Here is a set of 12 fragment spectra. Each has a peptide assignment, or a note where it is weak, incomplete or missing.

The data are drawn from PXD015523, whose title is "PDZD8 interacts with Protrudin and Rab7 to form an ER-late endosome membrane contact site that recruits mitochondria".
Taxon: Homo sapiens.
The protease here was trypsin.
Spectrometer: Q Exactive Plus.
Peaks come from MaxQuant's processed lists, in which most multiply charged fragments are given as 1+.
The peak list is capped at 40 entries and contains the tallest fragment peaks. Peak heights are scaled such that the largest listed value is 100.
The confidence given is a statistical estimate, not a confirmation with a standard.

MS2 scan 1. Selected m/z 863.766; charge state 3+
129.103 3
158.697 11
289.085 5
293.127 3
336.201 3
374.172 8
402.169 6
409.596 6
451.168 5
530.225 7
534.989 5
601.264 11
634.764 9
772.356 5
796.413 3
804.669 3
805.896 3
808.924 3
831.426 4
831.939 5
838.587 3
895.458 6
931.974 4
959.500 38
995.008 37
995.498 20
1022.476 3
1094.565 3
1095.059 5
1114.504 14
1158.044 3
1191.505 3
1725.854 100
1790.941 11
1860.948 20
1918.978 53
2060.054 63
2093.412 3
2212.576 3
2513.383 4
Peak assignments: 289.085 b2, 374.172 a3, 402.169 b3, 530.225 b4, 601.264 b5, 831.426 y17^2+, 895.458 y18^2+, 959.500 y20^2+, 995.008 y21^2+, 1094.565 y23^2+, 1095.059 y23^2+ iso1, 1860.948 y19, 2060.054 y22
Candidates:
1. (ac)-MDLQAAGAQAQGAAEPSRGPPLPSAR (confidence 90%)
Monoisotopic mass: 2588.2765 Da | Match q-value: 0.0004 | Protein's organism: Homo sapiens

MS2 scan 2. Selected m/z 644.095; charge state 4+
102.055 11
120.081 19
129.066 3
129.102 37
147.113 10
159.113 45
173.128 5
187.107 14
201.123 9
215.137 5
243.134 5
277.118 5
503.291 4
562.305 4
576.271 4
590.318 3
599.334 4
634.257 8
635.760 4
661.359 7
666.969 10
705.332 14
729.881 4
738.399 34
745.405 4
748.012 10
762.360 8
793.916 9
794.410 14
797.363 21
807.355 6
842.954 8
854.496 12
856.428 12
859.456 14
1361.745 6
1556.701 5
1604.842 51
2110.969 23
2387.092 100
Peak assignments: 102.055 immonium E, 129.102 y1-H2O, 147.113 y1, 599.334 b5, 729.881 y12-NH3^2+, 738.399 y12^2+, 793.916 y13-H2O^2+, 794.410 y13-NH3^2+, 856.428 b7, 859.456 y14^2+, 1361.745 y11, 1604.842 y13
Candidates:
1. VKELEEQLENETLHKEIHNLK (confidence 90%)
Monoisotopic mass: 2572.3497 Da | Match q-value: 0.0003 | Protein's organism: Homo sapiens

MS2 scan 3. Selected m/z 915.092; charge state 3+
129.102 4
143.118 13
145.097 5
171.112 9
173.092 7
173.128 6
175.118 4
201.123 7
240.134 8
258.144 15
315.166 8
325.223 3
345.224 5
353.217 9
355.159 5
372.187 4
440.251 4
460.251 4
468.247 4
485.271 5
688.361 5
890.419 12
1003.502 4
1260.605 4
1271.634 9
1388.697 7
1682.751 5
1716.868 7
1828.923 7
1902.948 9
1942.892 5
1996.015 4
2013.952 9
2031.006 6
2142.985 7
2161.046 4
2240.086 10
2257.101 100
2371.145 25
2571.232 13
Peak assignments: 145.097 a2, 173.092 b2, 1682.751 y18, 1942.892 y20, 2013.952 y21, 2142.985 y22
Candidates:
1. TAADELEAFLGGGAPGGRHPGGGDYEEL (confidence 60%)

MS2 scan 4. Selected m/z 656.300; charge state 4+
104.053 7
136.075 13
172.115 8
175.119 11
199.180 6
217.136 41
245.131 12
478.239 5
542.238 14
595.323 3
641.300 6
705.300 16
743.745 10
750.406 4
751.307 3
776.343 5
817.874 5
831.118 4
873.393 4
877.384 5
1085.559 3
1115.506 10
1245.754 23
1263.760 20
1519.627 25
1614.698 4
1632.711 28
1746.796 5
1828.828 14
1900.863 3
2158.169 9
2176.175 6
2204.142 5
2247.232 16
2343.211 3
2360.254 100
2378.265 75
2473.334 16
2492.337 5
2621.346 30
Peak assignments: 104.053 immonium M, 136.075 immonium Y, 175.119 y1, 478.239 y4-CH4SO, 542.238 y4, 641.300 y5-CH4SO, 705.300 y5, 751.307 b13-H2O^2+, 776.343 y6, 873.393 b15^2+, 877.384 y7, 1519.627 b13, 1614.698 b14-H2O, 1632.711 b14, 1828.828 b16-H2O, 1900.863 b17-NH3
Candidates:
1. EDEDPHRPPTSEELLTAYGYM(ox)R (confidence 90%)
Monoisotopic mass: 2621.1704 Da | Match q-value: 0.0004 | Protein's organism: Homo sapiens

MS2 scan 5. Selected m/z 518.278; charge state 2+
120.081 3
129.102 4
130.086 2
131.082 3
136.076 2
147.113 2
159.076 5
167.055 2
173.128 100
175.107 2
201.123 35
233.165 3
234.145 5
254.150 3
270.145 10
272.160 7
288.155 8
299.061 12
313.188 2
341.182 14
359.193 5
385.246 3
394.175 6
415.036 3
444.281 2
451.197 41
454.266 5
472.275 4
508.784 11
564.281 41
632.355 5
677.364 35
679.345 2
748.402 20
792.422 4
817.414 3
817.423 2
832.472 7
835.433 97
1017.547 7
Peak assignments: 129.102 y1-H2O, 130.086 y1-NH3, 131.082 internal SA-CO, 147.113 y1, 159.076 internal SA, 173.128 a2, 201.123 b2, 234.145 y2, 254.150 internal LSA-H2O, 270.145 b3-H2O, 272.160 internal LSA, 288.155 b3, 341.182 b4-H2O, 359.193 b4, 385.246 internal LSAL, 394.175 y3, 444.281 a5, 451.197 y4, 454.266 b5-H2O, 472.275 b5, 564.281 y5, 677.364 y6, 748.402 y7, 817.423 y8-H2O, 835.433 y8
Candidates:
1. SLSALLGC(cam)SK (confidence 99%)
Monoisotopic mass: 1034.5430 Da | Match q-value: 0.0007 | Protein's organism: Homo sapiens

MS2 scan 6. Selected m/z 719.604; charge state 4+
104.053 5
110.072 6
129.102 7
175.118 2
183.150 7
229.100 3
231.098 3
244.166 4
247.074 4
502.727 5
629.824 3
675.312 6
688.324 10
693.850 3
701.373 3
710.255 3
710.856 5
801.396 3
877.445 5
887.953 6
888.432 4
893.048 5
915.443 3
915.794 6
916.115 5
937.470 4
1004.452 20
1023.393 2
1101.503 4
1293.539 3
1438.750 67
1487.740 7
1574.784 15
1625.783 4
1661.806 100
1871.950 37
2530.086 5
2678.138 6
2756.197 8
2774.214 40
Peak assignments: 104.053 immonium M, 129.102 y1-H2O, 244.166 y2, 247.074 b2, 502.727 b8^2+, 629.824 y13^2+, 693.850 y14^2+, 887.953 y18^2+, 915.443 y26^3+, 1004.452 b8, 1101.503 b9, 1487.740 y15, 1574.784 y16, 1661.806 y17, 1871.950 y19
Candidates:
1. MDSLKWDQPISSTQESGRLEAGGASPK (confidence 90%)
Monoisotopic mass: 2874.3818 Da | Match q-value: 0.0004 | Protein's organism: Homo sapiens

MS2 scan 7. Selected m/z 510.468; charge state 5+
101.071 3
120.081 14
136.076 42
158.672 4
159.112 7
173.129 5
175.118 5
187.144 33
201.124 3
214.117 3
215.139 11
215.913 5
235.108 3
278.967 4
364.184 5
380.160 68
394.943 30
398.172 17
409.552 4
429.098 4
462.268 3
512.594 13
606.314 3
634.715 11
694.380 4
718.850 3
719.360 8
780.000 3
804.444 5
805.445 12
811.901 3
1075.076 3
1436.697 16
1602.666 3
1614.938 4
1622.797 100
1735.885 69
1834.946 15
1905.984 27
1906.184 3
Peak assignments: 173.129 internal LS-CO, 175.118 y1, 187.144 a2, 201.124 internal LS, 215.139 b2, 512.594 y13^3+, 694.380 y5, 718.850 y12^2+, 811.901 y14^2+, 1436.697 y12, 1622.797 y14, 1735.885 y15, 1834.946 y16, 1905.984 y17
Candidates:
1. TIEDAIAVLSVAEEAADRHPERR (confidence 90%)
Monoisotopic mass: 2547.3041 Da | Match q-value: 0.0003 | Protein's organism: Homo sapiens

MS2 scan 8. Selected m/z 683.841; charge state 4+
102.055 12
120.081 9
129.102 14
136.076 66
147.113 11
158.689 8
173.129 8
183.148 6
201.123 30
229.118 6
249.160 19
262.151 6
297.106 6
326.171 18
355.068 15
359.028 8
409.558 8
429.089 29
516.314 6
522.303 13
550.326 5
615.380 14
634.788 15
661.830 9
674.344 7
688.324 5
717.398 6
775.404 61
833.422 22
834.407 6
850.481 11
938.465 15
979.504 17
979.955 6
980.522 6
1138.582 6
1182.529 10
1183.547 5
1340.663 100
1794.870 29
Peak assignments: 102.055 immonium E, 120.081 immonium F, 129.102 y1-H2O, 136.076 immonium Y, 147.113 y1, 201.123 internal EV-CO, 229.118 internal EV, 326.171 internal PID, 516.314 y4, 615.380 y5, 661.830 b11-H2O^2+, 688.324 y11-NH3^2+, 717.398 b6, 775.404 y6, 833.422 b14^2+, 938.465 y7, 1182.529 y9, 1340.663 b11, 1794.870 b15
Candidates:
1. KRGFEVVYMTEPIDEYC(cam)VQQLK (confidence 90%)
Monoisotopic mass: 2731.3350 Da | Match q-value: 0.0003 | Protein's organism: Homo sapiens

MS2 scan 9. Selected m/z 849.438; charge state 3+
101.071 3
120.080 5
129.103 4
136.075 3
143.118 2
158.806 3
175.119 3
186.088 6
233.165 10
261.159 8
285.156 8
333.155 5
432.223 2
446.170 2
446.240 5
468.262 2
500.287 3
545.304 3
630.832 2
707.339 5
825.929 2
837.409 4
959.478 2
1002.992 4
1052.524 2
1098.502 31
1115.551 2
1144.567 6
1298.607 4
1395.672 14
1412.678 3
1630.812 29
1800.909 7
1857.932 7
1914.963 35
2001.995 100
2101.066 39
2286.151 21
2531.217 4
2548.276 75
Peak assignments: 101.071 immonium Q, 120.080 immonium F, 136.075 immonium Y, 175.119 y1, 186.088 internal GQ, 233.165 a2, 261.159 b2, 285.156 internal GQV, 333.155 internal FGQ, 432.223 internal FGQV, 446.240 b4, 545.304 b5, 630.832 y11^2+, 1630.812 y15, 1800.909 y17, 1857.932 y18, 1914.963 y19, 2001.995 y20, 2101.066 y21, 2286.151 y23
Candidates:
1. LFGQVSGGGLPTGDYASEIAPTRPR (confidence 90%)
Monoisotopic mass: 2545.2925 Da | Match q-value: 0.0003 | Protein's organism: Homo sapiens

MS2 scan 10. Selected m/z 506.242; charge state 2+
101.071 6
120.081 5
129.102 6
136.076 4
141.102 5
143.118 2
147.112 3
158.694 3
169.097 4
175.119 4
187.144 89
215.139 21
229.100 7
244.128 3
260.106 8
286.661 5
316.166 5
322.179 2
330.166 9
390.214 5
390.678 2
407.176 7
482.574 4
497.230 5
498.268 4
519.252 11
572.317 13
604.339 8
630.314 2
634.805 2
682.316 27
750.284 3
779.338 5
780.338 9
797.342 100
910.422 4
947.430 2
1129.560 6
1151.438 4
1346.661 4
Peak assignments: 101.071 immonium Q, 136.076 immonium Y, 175.119 y1, 187.144 a2, 215.139 b2, 330.166 b3, 497.230 precursor-H2O^2+, 519.252 y4, 682.316 y5, 779.338 y6-H2O, 797.342 y6, 910.422 y7
Candidates:
1. TLDYEQSR (confidence 99%)
Monoisotopic mass: 1010.4669 Da | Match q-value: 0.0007 | Protein's organism: Homo sapiens

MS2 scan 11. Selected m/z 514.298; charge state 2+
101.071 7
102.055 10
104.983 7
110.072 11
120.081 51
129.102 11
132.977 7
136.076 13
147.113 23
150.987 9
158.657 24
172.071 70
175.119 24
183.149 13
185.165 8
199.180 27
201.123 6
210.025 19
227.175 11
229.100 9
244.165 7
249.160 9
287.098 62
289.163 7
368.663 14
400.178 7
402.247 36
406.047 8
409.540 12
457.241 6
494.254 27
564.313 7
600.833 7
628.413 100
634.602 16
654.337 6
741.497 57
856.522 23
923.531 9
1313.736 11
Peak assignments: 172.071 b2, 175.119 y1, 199.180 internal IL-CO, 227.175 internal IL, 287.098 b3, 289.163 y2, 400.178 b4, 402.247 y3, 628.413 y5, 741.497 y6, 856.522 y7
Candidates:
1. NGDILLLNR (confidence 99%)
Monoisotopic mass: 1026.5822 Da | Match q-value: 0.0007 | Protein's organism: Homo sapiens

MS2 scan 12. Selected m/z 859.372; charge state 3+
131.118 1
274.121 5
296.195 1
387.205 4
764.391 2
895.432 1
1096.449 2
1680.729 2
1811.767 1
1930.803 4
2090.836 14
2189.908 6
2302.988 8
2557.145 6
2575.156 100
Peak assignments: 274.121 b2, 387.205 b3, 1930.803 y18, 2090.836 y19, 2189.908 y20, 2302.988 y21
Candidates:
1. LC(cam)LVC(cam)GDVASGYHYGVASC(cam)EAC(cam)K (confidence 60%)